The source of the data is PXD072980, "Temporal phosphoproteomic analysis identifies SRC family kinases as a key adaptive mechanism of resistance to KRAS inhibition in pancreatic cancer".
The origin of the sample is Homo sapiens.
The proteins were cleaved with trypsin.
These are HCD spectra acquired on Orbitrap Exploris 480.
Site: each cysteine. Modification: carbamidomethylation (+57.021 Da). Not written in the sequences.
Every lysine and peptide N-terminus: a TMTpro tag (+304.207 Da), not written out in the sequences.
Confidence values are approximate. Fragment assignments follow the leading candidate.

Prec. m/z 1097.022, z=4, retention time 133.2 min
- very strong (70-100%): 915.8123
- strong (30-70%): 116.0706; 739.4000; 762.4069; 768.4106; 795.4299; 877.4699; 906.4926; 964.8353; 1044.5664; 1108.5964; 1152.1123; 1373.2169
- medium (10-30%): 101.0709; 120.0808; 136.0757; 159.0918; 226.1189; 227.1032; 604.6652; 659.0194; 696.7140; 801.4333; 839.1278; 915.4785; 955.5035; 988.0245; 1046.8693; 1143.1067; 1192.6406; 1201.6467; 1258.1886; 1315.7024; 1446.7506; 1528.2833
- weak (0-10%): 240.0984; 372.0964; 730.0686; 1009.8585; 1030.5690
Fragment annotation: y1 (116.0706); b10^2 (906.4926); b10^3 (604.6652); b11^2 (988.0245); b11^3 (659.0194); b12^2 (1044.5664); b12^3 (696.7140); b13^2 (1108.5964); b13^3 (739.4000); b14^2 (1152.1123); b14^3 (768.4106); b15^2 (1201.6467); b15^3 (801.4333); b16^2 (1258.1886); b16^3 (839.1278); b17^2 (1315.7024); b17^3 (877.4699); b18^2 (1373.2169); b18^3 (915.8123); b19^2 (1446.7506); b19^3 (964.8353); b20^2 (1528.2833); y2-H2O (226.1189); y2-NH3 (227.1032); b14-H2O^2 (1143.1067); b15-H2O^2 (1192.6406); internal QY[+79.9663] (372.0964); imm(Q) (101.0709); imm(F) (120.0808); imm(Y) (136.0757)
Candidates:
1. EKAEERPTFDYLQSVLDDFYTATEGQY[+79.9663]QQQP: moderate, 80%
2. EKAEERPTFDYLQSVLDDFY[+79.9663]TATEGQYQQQP: very weak, 5%
These differ only in where the modification sits.